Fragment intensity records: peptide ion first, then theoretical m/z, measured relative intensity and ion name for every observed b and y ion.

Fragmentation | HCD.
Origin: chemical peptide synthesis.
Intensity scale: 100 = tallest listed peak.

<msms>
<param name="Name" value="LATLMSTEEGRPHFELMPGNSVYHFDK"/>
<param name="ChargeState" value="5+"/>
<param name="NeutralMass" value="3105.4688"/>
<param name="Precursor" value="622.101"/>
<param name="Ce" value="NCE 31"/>
<mz>147.113 185.128 262.140 273.637 286.176 355.169 388.521 399.260 404.703 409.208 448.219 505.241 533.751 546.267 561.933 567.275 582.278 617.333 647.798 700.008 704.340 709.330 711.011 754.025 797.039 808.399 830.722 842.395 850.409 854.410 859.732 895.431 903.413 1009.474 1066.495 1130.534 1163.548</mz>
<intensity>19 75 9 5 27 11 8 3 6 26 12 11 6 29 5 2 100 3 10 3 3 68 3 3 5 16 7 7 10 5 18 16 16 7 13 3 52</intensity>
<ion>"y1" "b2" "y2" "y4++" "b3" "y5++" "y10+++" "b4" "y6++" "y3" "y7++" "y8++" "y9++" "y4" "y14+++" "b15+++" "y10++" "b6" "y11++" "b19+++" "y12++" "y5" "y18+++" "y19+++" "y20+++" "y6" "y21+++" "y14++" "b15++" "b23+++" "y22+++" "y7" "y23+++" "y8" "y9" "y19++" "y10"</ion>
</msms>

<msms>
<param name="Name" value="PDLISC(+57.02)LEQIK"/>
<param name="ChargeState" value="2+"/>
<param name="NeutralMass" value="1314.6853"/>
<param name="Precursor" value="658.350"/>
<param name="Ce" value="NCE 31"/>
<mz>147.113 213.087 260.197 326.171 388.255 439.255 517.298 526.287 630.382 686.318 790.413 799.402 877.445 928.444 990.529 1056.503 1103.613 1218.640</mz>
<intensity>16 81 8 100 8 15 8 4 9 3 12 3 78 3 27 3 19 15</intensity>
<ion>"y1" "b2" "y2" "b3" "y3" "b4" "y4" "b5" "y5" "b6" "y6" "b7" "y7" "b8" "y8" "b9" "y9" "y10"</ion>
</msms>

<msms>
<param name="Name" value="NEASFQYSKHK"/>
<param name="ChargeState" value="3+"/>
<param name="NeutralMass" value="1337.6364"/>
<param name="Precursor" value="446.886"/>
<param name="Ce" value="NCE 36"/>
<mz>147.113 244.093 284.172 315.130 331.685 395.714 412.267 469.248 499.299 512.764 548.283 662.362 790.421 937.489</mz>
<intensity>70 37 100 4 4 11 16 34 47 28 20 93 34 14</intensity>
<ion>"y1" "b2" "y2" "b3" "y5++" "y6++" "y3" "y7++" "y4" "y8++" "y9++" "y5" "y6" "y7"</ion>
</msms>

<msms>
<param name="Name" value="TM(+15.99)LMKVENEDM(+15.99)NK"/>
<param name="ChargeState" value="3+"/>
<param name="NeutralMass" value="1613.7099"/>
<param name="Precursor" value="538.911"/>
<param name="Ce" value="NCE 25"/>
<mz>147.113 249.090 261.156 360.693 362.174 383.655 408.191 425.214 448.177 482.236 493.215 497.711 523.218 546.757 561.758 604.270 621.310 627.279 652.261 677.788 683.821 720.378 734.809 757.338 766.304 849.421 895.346 963.464 994.415 1122.510 1207.533</mz>
<intensity>4 23 1 1 7 1 5 4 1 1 3 1 8 2 14 2 1 27 6 1 100 2 1 15 9 1 6 1 6 2 1</intensity>
<ion>"y1" "b2" "y2" "b6++" "b3" "y6++" "y3" "b7++" "y7++" "b8++" "b4" "y8++" "y4" "b9++" "y9++" "b10++" "b5" "y10++" "y5" "b11++" "y11++" "b6" "b12++" "y12++" "y6" "b7" "y7" "b8" "y8" "y9" "b10"</ion>
</msms>

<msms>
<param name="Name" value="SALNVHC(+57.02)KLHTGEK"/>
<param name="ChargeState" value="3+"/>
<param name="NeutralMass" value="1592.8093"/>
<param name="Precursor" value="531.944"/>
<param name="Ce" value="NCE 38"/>
<mz>147.113 159.076 272.160 276.155 286.145 333.177 386.203 434.225 486.750 512.274 555.280 571.283 604.814 631.327 661.835 684.367 718.377 753.896 812.462 910.456 972.493 1109.552 1208.620</mz>
<intensity>51 91 14 12 6 50 13 66 11 3 100 55 26 6 55 35 59 12 33 4 66 37 4</intensity>
<ion>"y1" "b2" "b3" "y2" "y5++" "y3" "b4" "y4" "y8++" "b9++" "y9++" "y5" "y10++" "b11++" "y11++" "y6" "y12++" "y13++" "y7" "b8" "y8" "y9" "y10"</ion>
</msms>

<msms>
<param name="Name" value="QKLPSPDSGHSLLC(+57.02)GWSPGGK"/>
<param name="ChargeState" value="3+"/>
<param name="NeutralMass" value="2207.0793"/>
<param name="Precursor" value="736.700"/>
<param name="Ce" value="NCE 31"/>
<mz>147.113 204.134 223.124 257.161 261.156 358.208 370.245 427.224 445.241 688.341 721.846 789.391 827.886 848.372 871.402 919.928 961.456 976.470 1074.540 1161.572</mz>
<intensity>22 13 3 10 14 100 45 4 39 15 7 7 31 22 11 30 13 17 7 14</intensity>
<ion>"y1" "y2" "y5++" "b2" "y3" "y4" "b3" "b8++" "y5" "y7" "y14++" "b15++" "y16++" "y8" "y17++" "y18++" "y9" "y19++" "y10" "y11"</ion>
</msms>